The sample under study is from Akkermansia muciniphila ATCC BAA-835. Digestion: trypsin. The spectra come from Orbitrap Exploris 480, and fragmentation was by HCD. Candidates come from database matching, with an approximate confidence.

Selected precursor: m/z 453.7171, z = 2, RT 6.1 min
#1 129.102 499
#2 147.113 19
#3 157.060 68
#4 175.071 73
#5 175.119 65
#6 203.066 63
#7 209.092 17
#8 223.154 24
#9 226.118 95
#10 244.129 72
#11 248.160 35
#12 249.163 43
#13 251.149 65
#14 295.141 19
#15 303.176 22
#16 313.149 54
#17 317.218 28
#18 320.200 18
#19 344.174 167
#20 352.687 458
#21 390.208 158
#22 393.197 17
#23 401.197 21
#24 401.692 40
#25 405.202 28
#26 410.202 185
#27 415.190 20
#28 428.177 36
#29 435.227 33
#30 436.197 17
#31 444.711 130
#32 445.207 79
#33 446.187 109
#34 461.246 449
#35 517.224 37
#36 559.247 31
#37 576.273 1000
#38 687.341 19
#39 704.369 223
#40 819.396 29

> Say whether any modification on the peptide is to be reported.
No modifications to list.

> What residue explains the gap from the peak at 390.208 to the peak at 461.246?
It works out to 71.038, which fits alanine (A) (residue mass 71.037).

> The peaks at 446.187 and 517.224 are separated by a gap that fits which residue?
Peak-to-peak difference 71.037; matches alanine (A), residue mass 71.037.

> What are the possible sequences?
SDKDASQR (very high)

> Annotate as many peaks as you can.
175.071 is a2 | 175.119 is y1 | 203.066 is b2 | 244.129 is DK internal | 303.176 is y2 | 313.149 is b3-H2O | 344.174 is y6-NH3^2+ | 352.687 is y6^2+ | 390.208 is y3 | 401.197 is y7-H2O^2+ | 401.692 is y7-NH3^2+ | 410.202 is y7^2+ | 428.177 is b4-H2O | 444.711 is parent-H2O^2+ | 445.207 is parent-NH3^2+ | 446.187 is b4 | 461.246 is y4 | 517.224 is b5 | 559.247 is y5-NH3 | 576.273 is y5 | 687.341 is y6-NH3 | 704.369 is y6 | 819.396 is y7

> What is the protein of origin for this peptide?
Prepilin-type N-terminal cleavage/methylation domain-containing protein (Amuc_1525, B2ULF9), residues 252 to 259.

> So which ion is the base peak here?
m/z: 576.273 | Ion: y5 | Description: the last 5 residues (DASQR), charge 1+

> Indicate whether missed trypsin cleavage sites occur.
missed=1; after K3.

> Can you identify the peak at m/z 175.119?
It is y1 at m/z 175.119: the last residue (R), charge 1+.